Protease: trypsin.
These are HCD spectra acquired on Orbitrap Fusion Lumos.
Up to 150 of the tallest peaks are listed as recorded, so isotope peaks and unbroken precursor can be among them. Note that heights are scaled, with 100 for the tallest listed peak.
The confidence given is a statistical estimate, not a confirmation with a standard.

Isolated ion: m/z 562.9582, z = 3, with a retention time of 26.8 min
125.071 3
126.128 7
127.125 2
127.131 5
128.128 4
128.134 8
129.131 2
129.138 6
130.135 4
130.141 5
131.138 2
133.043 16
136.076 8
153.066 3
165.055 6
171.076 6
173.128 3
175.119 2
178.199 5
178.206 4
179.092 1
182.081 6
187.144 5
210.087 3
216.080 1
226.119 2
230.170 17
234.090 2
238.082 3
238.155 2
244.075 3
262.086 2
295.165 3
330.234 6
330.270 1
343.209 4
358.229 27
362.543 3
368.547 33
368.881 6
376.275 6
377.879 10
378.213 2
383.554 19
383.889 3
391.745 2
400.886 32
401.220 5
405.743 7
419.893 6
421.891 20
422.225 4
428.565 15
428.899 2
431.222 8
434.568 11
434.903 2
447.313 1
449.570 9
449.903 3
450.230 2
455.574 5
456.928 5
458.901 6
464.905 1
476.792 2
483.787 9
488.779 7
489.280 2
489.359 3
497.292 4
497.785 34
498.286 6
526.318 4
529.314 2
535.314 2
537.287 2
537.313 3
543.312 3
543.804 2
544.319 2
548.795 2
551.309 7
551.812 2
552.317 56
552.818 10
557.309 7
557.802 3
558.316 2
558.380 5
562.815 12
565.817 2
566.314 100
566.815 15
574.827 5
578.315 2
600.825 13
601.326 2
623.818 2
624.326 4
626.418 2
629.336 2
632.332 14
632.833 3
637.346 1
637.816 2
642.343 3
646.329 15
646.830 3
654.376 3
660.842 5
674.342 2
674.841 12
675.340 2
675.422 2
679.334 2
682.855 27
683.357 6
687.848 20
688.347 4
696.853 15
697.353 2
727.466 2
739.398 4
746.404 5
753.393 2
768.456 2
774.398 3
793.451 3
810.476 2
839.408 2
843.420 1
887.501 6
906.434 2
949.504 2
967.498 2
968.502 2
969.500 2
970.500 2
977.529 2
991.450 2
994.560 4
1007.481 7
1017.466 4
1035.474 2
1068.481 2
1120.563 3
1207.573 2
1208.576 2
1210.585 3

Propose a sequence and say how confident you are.
(tmt)-QPAQRPSHC(cam)TIY
ID confidence: 99%

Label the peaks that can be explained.
566.314 -> b8 2+; 497.785 -> b7 2+; 358.229 -> b1; 687.848 -> b10-H2O 2+; 230.170 -> cleaved tag; 133.043 -> C(cam) immonium; 566.815 -> b8 2+ 13C; 646.329 -> b9 2+; 696.853 -> b10 2+; 136.076 -> Y immonium; 128.134 -> tag reporter; 488.779 -> b7-H2O 2+; 557.309 -> b8-H2O 2+; 405.743 -> b5 2+; 126.128 -> tag reporter; 182.081 -> y1; 330.234 -> a1; 129.138 -> tag reporter; 498.286 -> b7 2+ 13C; 127.131 -> tag reporter; 130.141 -> tag reporter; 994.560 -> b7; 526.318 -> b3; 128.128 -> tag reporter; 688.347 -> b10-H2O 2+ 13C; 130.135 -> tag reporter; 793.451 -> b5-NH3; 557.802 -> b8-NH3 2+; 295.165 -> y2; 654.376 -> b4; 646.830 -> b9 2+ 13C; 810.476 -> b5; 977.529 -> b7-NH3; 489.280 -> b7-H2O 2+ 13C; 637.816 -> b9-NH3 2+; 129.131 -> tag reporter; 697.353 -> b10 2+ 13C; 127.125 -> tag reporter; 753.393 -> b11 2+; 131.138 -> tag reporter; 637.346 -> b4-NH3

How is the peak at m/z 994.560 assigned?
mz=994.560; ion=b7; description=the first 7 residues (QPAQRPS), charge 1+